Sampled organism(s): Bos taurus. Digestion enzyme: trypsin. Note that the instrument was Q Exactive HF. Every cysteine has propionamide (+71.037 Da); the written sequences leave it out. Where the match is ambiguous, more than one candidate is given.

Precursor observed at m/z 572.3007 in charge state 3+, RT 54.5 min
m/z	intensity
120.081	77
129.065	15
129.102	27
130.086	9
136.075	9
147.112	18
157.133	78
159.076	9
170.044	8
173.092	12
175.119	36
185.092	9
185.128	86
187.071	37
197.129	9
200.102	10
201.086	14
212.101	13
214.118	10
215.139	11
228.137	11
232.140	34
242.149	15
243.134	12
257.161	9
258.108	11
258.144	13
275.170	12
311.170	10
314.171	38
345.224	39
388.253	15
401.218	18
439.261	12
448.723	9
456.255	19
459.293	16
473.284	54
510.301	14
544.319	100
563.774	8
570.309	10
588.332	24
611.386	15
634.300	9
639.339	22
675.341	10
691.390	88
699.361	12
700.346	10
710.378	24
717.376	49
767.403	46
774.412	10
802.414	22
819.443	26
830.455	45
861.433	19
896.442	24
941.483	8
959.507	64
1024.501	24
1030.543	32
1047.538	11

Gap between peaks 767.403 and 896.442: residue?
The two peaks differ by 129.039; this matches glutamate (E), residue mass 129.043.

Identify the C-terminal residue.
Arginine, i.e. R.

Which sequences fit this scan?
KPNVAEAGEQFAQLGR 99%

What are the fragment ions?
120.081 (imm. F) | 129.065 (int. AG) | 159.076 (int. GE-CO) | 173.092 (int. AE-CO) | 175.119 (y1) | 187.071 (int. GE) | 200.102 (int. AQ) | 201.086 (int. AE) | 212.101 (int. PN) | 214.118 (int. NV) | 232.140 (y2) | 242.149 (int. QL) | 258.108 (int. EQ) | 311.170 (b6-H2O++) | 345.224 (y3) | 439.261 (b4) | 448.723 (b9++) | 456.255 (y4-NH3) | 473.284 (y4) | 510.301 (b5) | 544.319 (y5) | 639.339 (b6) | 691.390 (y6) | 710.378 (b7) | 767.403 (b8) | 802.414 (y7-NH3) | 819.443 (y7) | 896.442 (b9) | 1024.501 (b10)
Looks chimeric with: LAELEEALQK [z=2] - 147.112 (y1) | 185.128 (b2) | 275.170 (y2) | 314.171 (b3) | 388.253 (y3) | 459.293 (y4) | 588.332 (y5) | 717.376 (y6) | 830.455 (y7) | 1030.543 (y9)